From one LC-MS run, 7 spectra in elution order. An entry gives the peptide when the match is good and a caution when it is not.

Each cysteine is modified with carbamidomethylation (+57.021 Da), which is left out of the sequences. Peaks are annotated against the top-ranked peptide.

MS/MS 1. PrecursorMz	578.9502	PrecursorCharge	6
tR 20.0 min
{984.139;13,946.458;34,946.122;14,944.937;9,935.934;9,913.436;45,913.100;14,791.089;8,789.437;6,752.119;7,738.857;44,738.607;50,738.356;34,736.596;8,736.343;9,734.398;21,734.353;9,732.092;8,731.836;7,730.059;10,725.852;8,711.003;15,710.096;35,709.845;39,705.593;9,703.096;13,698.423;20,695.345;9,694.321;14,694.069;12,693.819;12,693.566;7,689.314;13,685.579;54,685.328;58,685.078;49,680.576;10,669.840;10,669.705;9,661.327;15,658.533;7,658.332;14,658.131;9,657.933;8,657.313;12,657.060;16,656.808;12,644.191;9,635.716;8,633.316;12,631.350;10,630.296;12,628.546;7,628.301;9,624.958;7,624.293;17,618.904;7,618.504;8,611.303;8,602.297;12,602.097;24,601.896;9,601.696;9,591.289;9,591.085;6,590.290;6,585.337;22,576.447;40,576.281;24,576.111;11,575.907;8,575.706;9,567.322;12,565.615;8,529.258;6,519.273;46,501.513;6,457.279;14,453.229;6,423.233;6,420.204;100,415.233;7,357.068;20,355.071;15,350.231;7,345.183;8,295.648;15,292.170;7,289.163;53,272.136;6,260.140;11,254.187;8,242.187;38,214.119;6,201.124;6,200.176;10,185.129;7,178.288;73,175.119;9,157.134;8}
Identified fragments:
m/z 175.119: y1 +R
m/z 289.163: y2 +N
m/z 420.204: y3 +M
m/z 519.273: y4 +V
m/z 260.140: y4 2+
m/z 633.316: y5 +N
m/z 669.840: y12 2+
m/z 457.279: b4
m/z 585.337: b6 +AG
m/z 698.423: b7 +L
m/z 423.233: b8 2+ +M[Oxidation]
m/z 944.937: b17 2+
m/z 630.296: b17 3+
m/z 711.003: b19 3+ +IE
m/z 913.100: b25 3+
m/z 946.122: b26 3+ +V
m/z 984.139: b27 3+ +N
m/z 272.136: y2-NH3
m/z 661.327: y12-NH3 2+
m/z 725.852: y13-NH3 2+
m/z 567.322: b6-H2O
m/z 935.934: b17-H2O 2+
m/z 576.111: precursor-NH3 6+
m/z 576.281: precursor-NH3 6+ iso1
m/z 576.447: precursor-NH3 6+ iso2
m/z 913.436: b25 3+ iso1
m/z 946.458: b26 3+ iso1
Putative peptide: KTNLAGLM[Oxidation]DGYFHHEASIEGGQHLNVNVMNR
How sure: very likely, 90%
Mods: oxidation on M8; Elemental formula: C148H230N46O47S2; Observed mass: 3467.658 Da

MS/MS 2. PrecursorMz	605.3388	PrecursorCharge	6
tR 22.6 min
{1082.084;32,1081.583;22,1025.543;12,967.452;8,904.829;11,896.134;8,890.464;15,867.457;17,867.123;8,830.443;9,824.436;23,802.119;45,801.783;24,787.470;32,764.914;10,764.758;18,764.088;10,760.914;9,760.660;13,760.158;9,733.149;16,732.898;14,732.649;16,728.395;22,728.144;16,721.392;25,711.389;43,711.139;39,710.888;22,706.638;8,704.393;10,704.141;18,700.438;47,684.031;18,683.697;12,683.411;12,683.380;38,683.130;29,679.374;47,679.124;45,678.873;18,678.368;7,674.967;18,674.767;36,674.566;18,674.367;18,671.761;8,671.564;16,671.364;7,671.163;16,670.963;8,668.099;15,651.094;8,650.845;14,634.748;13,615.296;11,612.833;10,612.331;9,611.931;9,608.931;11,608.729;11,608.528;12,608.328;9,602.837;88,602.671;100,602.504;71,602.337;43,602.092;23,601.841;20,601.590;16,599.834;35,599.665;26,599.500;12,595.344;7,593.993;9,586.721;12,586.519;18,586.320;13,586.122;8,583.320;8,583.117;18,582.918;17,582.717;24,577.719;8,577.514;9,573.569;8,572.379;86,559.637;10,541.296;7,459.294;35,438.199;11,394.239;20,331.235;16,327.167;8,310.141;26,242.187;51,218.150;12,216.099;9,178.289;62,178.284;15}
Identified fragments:
m/z 218.150: y2 +AK
m/z 331.235: y3 +L
m/z 459.294: y4 +Q
m/z 572.379: y5 +I
m/z 700.438: y6 +Q
m/z 787.470: y7 +S
m/z 394.239: y7 2+
m/z 612.833: y11 2+
m/z 242.187: b2 +LK
m/z 764.088: b19 3+
m/z 801.783: b20 3+ +L
m/z 904.829: b23 3+ +PPD
m/z 683.411: y6-NH3
m/z 1082.084: y19-H2O 2+
m/z 602.337: precursor-H2O 6+
m/z 602.504: precursor-NH3 6+
m/z 310.141: int. PPD
m/z 438.199: int. PPDQ
m/z 602.671: precursor-NH3 6+ iso1
m/z 602.837: precursor-NH3 6+ iso2
m/z 802.119: b20 3+ iso1
Putative peptide: LKPLELTQTHWVTLHNIHQLPPDQSQIQLAK
How sure: very likely, 90%
Mods: none; Elemental formula: C165H264N46O46; Observed mass: 3625.989 Da

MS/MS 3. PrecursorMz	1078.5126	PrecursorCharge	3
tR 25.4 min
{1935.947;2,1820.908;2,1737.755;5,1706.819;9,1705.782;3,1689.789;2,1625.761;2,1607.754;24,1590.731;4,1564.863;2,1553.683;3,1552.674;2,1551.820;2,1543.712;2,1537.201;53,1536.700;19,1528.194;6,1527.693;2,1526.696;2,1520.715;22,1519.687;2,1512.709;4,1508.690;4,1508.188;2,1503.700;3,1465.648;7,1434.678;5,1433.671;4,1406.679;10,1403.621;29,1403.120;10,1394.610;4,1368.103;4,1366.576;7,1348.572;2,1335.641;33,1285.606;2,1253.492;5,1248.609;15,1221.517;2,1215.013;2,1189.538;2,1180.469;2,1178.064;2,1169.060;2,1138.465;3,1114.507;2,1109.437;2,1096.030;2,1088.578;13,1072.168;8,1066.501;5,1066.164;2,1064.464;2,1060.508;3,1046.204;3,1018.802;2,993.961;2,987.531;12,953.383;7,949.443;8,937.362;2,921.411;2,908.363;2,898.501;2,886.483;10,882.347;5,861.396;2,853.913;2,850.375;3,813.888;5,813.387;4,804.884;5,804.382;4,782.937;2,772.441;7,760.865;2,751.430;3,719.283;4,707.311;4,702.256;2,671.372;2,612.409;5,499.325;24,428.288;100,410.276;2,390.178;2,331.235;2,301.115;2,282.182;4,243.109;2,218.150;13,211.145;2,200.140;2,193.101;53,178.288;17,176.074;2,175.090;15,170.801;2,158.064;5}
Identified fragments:
m/z 218.150: y2 +AK
m/z 331.235: y3 +L
m/z 1527.693: y13
m/z 813.888: y14 2+ +V
m/z 1248.609: b12
m/z 1607.754: b15 +VME
m/z 804.382: b15 2+
m/z 1706.819: b16 +V
m/z 853.913: b16 2+
m/z 1508.690: b27 2+
m/z 200.140: y2-H2O
m/z 804.884: y14-H2O 2+
m/z 1590.731: b15-NH3
m/z 1689.789: b16-NH3
Putative peptide: M[Oxidation]EARVTVAGM[Oxidation]GLVMEVQDYFDGEADRLAK
How sure: toss-up, 60%
Observed mass: 3232.516 Da

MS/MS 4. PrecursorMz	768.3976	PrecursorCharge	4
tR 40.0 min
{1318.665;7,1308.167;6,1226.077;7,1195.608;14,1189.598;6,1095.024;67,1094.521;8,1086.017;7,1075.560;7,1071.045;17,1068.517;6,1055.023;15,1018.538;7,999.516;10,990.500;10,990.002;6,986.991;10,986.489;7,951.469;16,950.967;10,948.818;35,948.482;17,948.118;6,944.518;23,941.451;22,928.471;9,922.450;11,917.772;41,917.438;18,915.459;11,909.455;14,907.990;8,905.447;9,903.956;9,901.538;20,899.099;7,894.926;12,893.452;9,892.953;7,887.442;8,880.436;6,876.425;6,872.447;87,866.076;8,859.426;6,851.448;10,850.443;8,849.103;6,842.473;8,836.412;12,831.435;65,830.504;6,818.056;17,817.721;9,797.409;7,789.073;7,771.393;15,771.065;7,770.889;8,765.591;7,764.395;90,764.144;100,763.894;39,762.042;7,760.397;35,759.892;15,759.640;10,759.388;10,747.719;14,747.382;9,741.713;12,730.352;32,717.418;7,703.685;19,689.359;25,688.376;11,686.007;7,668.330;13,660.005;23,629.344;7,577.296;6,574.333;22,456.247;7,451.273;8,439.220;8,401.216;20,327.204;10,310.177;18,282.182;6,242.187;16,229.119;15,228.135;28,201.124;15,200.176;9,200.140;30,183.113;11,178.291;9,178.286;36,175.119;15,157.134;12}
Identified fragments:
m/z 175.119: y1 +R
m/z 574.333: y5
m/z 689.359: y6 +D
m/z 760.397: y7 +A
m/z 831.435: y8 +A
m/z 944.518: y9 +I
m/z 1075.560: y10 +M
m/z 1189.598: y11 +N
m/z 950.967: y18 2+
m/z 986.489: y19 2+ +A
m/z 1055.023: y20 2+ +H
m/z 703.685: y20 3+
m/z 1195.608: y23 2+ +PAL
m/z 797.409: y23 3+
m/z 1308.167: y26 2+ +PGA
m/z 872.447: y26 3+
m/z 915.459: y27 3+ +E
m/z 948.482: y28 3+ +V
m/z 228.135: b2 +QV
m/z 327.204: b3 +V
m/z 456.247: b4 +E
m/z 747.382: b22 3+
m/z 771.065: b23 3+ +A
m/z 310.177: b3-NH3
m/z 439.220: b4-NH3
m/z 990.002: b20-NH3 2+
m/z 200.140: a2
m/z 763.894: precursor-H2O 4+
m/z 764.144: precursor-NH3 4+
m/z 201.124: int. VE-CO
m/z 229.119: int. VE
m/z 282.182: int. PAL
m/z 747.719: b22 3+ iso1
m/z 764.395: precursor-NH3 4+ iso1
m/z 771.393: b23 3+ iso1
m/z 948.818: y28 3+ iso1
m/z 951.469: y18 2+ iso1
m/z 986.991: y19 2+ iso1
m/z 990.500: b20-NH3 2+ iso1
Putative peptide: QVVEPGAPALHAIADHFGANMIAADGTLQR
How sure: near certain, 99%
Mods: none; Elemental formula: C134H212N40O41S; Observed mass: 3069.561 Da

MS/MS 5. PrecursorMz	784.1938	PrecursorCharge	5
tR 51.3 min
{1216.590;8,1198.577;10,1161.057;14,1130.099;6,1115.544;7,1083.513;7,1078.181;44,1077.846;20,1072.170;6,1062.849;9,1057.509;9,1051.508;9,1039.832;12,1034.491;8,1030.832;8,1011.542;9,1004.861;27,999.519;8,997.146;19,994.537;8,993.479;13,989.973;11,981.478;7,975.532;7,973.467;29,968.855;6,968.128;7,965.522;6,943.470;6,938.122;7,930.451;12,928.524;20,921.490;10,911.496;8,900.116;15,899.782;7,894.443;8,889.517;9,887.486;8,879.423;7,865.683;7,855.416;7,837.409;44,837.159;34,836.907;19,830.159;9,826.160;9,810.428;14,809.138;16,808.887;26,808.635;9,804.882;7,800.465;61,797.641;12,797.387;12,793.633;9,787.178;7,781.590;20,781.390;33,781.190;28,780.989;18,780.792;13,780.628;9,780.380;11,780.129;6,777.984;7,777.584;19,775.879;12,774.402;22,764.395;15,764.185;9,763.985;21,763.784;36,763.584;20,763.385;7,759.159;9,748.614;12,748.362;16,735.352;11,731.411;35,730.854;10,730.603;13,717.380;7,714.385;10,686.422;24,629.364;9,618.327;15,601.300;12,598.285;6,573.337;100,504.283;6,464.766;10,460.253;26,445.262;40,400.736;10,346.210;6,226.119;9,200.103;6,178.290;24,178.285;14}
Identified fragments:
m/z 346.210: y3 +AQK
m/z 460.253: y4 +N
m/z 573.337: y5 +I
m/z 686.422: y6 +I
m/z 800.465: y7 +N
m/z 400.736: y7 2+
m/z 928.524: y8 +Q
m/z 464.766: y8 2+
m/z 899.782: y23 3+
m/z 943.470: y24 3+ +M
m/z 981.478: y25 3+ +N
m/z 1062.849: y27 3+ +PF
m/z 504.283: b4
m/z 618.327: b5 +N
m/z 731.411: b6 +L
m/z 975.532: b8 +PF
m/z 989.973: b16 2+
m/z 1161.057: b19 2+ +WGV
m/z 855.416: b21 3+ +KD
m/z 930.451: b23 3+ +PQ
m/z 973.467: b24 3+ +E
m/z 997.146: b25 3+ +A
m/z 1039.832: b26 3+ +Q
m/z 1077.846: b27 3+ +N
m/z 1115.544: b28 3+ +I
m/z 911.496: y8-NH3
m/z 226.119: b2-H2O
m/z 601.300: b5-NH3
m/z 714.385: b6-NH3
m/z 1216.590: b20-NH3 2+
m/z 780.792: precursor-NH3 5+
m/z 780.989: precursor-NH3 5+ iso1
m/z 781.190: precursor-NH3 5+ iso2
m/z 781.390: precursor-NH3 5+ iso3
m/z 900.116: y23 3+ iso1
m/z 1078.181: b27 3+ iso1
Putative peptide: DKLFNLPFNMNTFHQMWGVKDPQEAQNIINAQK
How sure: near certain, 99%
Mods: none; Elemental formula: C176H266N48O50S2; Observed mass: 3915.933 Da

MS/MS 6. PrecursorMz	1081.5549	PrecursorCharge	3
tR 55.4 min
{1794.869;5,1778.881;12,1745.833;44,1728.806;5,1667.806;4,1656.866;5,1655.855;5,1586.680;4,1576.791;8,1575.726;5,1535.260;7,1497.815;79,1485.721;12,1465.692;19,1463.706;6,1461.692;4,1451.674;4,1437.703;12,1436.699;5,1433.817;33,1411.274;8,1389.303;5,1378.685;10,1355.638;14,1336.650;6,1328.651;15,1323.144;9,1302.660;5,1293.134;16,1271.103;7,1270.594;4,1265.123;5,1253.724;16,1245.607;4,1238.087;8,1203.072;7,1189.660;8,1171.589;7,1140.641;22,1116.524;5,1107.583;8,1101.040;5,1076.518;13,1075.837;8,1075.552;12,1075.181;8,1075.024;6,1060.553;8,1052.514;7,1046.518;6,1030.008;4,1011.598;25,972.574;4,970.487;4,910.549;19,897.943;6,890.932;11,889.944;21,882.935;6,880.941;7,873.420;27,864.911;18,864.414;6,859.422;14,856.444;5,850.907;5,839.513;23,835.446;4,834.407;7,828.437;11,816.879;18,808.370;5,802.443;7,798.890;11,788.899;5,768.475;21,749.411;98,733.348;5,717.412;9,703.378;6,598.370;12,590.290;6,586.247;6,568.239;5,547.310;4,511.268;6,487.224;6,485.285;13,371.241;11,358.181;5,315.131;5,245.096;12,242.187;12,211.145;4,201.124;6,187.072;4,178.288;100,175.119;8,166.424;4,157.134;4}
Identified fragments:
m/z 175.119: y1 +R
m/z 371.241: y3 +PV
m/z 485.285: y4 +N
m/z 598.370: y5 +L
m/z 768.475: y7 +GL
m/z 839.513: y8 +A
m/z 910.549: y9 +A
m/z 1011.598: y10 +T
m/z 1140.641: y11 +E
m/z 1253.724: y12 +I
m/z 1497.815: y14 +PM[Oxidation]
m/z 749.411: y14 2+
m/z 511.268: b4
m/z 1046.518: b8
m/z 1245.607: b10 +QA
m/z 1461.692: b12 +SE
m/z 1575.726: b13 +N
m/z 816.879: b14 2+ +G
m/z 1745.833: b15 +L
m/z 873.420: b15 2+
m/z 1116.524: b19 2+
m/z 1238.087: b22 2+ +TAA
m/z 1323.144: b24 2+ +GL
m/z 1436.699: b26 2+ +LN
m/z 1433.817: y14-CH4SO
m/z 717.412: y14-CH4SO 2+
m/z 808.370: b14-NH3 2+
m/z 1728.806: b15-NH3
m/z 864.414: b15-H2O 2+
m/z 864.911: b15-NH3 2+
m/z 1075.552: precursor-H2O 3+
m/z 211.145: int. LP
m/z 245.096: int. PM[Oxidation]
m/z 358.181: int. LPM[Oxidation]
m/z 487.224: int. PM[Oxidation]IE
Putative peptide: YPHLPYQFQASENGLPM[Oxidation]IETAAGLLNPVR
How sure: near certain, 99%
Mods: oxidation on M17; Elemental formula: C147H224N38O43S; Observed mass: 3241.643 Da

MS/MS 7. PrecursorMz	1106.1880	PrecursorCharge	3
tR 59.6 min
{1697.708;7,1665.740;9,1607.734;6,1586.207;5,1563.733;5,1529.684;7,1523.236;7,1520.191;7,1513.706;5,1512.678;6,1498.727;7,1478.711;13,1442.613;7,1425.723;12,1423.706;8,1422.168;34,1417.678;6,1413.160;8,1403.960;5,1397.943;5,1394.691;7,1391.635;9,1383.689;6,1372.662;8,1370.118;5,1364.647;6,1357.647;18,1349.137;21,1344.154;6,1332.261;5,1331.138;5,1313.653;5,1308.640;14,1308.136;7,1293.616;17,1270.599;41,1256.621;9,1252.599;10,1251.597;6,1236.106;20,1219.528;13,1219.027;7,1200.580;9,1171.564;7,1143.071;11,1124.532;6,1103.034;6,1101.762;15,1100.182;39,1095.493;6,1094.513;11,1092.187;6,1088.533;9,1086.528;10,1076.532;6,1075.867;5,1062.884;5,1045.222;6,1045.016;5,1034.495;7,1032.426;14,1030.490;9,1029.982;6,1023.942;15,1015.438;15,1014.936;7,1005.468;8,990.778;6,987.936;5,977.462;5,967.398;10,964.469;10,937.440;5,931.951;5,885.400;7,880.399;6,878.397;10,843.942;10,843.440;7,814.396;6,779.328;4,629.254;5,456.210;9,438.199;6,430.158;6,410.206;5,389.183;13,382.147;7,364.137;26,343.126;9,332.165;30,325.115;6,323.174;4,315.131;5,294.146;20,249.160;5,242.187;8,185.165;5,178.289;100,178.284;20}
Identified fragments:
m/z 1005.468: y8
m/z 964.469: y15 2+
m/z 1029.982: y16 2+ +M
m/z 1086.528: y17 2+ +I
m/z 1143.071: y18 2+ +L
m/z 1200.580: y19 2+ +D
m/z 1236.106: y20 2+ +A
m/z 1293.616: y21 2+ +D
m/z 1357.647: y22 2+ +Q
m/z 1422.168: y23 2+ +E
m/z 1478.711: y24 2+ +I
m/z 242.187: y2-H2O
m/z 1349.137: y22-NH3 2+
m/z 1413.160: y23-H2O 2+
m/z 1513.706: y25-NH3 2+
m/z 343.126: b4-H2O
m/z 456.210: b5-H2O
m/z 1100.182: precursor-H2O 3+
m/z 315.131: int. QDA
m/z 430.158: int. QDAD
m/z 1030.490: y16 2+ iso1
Putative peptide: ESGSIEQDADLIMFIYRDEVYHENSDLK
How sure: very likely, 90%
Mods: none; Elemental formula: C144H218N36O52S; Observed mass: 3315.542 Da

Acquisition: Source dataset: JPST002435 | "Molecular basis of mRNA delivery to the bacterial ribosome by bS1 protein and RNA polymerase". Organism: Escherichia coli. Sample details: fraction: peptide SEC fraction 6. The protein sample was treated with trypsin for digestion. The fragmentation method was HCD, and the measurements were made on Orbitrap Fusion Lumos.